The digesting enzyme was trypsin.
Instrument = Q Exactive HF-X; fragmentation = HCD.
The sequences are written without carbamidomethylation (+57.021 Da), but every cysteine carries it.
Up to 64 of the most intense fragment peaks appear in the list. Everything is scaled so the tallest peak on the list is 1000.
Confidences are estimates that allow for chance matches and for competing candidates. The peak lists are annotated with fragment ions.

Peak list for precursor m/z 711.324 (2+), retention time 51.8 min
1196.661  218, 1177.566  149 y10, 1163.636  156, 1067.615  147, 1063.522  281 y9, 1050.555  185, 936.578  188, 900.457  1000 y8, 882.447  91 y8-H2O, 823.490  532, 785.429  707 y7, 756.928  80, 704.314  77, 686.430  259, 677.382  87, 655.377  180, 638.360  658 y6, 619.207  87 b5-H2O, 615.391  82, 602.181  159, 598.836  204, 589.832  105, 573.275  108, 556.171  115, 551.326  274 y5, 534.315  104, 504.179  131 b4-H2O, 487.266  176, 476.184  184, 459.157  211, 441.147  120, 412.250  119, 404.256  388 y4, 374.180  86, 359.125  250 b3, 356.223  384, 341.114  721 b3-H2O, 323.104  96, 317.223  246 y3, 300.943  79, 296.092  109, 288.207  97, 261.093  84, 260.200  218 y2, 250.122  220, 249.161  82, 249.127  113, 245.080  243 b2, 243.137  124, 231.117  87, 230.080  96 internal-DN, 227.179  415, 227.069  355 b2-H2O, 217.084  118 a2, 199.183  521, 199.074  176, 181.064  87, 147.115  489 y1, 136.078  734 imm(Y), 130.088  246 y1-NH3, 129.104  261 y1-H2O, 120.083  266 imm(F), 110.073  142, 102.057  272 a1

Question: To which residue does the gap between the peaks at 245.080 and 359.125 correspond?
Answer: Gap 114.045: asparagine (N), residue mass 114.043.

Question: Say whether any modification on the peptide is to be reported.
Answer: None to report.

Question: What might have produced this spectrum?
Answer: EDNYDFSFSGLK
Reliability: secure, 99%

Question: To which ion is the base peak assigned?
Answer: Peak at m/z 900.457, assigned y8: the last 8 residues (DFSFSGLK), charge 1+.

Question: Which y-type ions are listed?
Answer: y1, y2, y3, y4, y5, y6, y7, y8, y9 and y10.

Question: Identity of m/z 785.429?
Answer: Identity of m/z 785.429: y7 - the last 7 residues (FSFSGLK), charge 1+.